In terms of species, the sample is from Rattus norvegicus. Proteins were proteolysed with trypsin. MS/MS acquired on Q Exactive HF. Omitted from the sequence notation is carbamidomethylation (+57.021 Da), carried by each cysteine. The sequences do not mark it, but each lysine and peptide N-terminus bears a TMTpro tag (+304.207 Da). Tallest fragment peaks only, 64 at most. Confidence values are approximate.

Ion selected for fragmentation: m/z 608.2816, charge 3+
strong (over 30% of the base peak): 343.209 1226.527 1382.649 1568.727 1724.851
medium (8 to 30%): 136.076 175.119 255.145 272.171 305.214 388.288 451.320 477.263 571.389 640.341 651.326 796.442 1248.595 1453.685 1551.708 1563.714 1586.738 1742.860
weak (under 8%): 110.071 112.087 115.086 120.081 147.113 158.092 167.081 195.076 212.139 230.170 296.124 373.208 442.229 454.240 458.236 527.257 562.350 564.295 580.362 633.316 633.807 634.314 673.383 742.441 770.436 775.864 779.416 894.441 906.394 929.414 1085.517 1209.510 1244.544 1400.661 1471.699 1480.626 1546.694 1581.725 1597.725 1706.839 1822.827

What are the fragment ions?
m/z 112.087: imm. R-17
m/z 136.076: imm. Y
m/z 158.092: y1-17
m/z 175.119: y1
m/z 255.145: y2-17
m/z 272.171: y2
m/z 305.214: tag ion
m/z 343.209: y3
m/z 458.236: y4
m/z 477.263: b2
m/z 527.257: y5-98
m/z 564.295: b3
m/z 633.316: b4-18
m/z 634.314: b9-98(2+)
m/z 640.341: y6-98
m/z 651.326: b4
m/z 796.442: y7-98
m/z 929.414: b6
m/z 1085.517: b7
m/z 1248.595: y11-98
m/z 1382.649: b10-98
m/z 1453.685: b11-98
m/z 1480.626: b10
m/z 1822.827: precursor

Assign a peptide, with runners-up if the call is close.
GDSSYDRLS[Phospho]DAPR (very high, 99%)

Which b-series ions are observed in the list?
b2, b3, b4, b6, b7 and b10.

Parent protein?
Melanoma inhibitory activity protein 2 (Mia2, A0A8I5ZSK4), residues 1179 to 1191.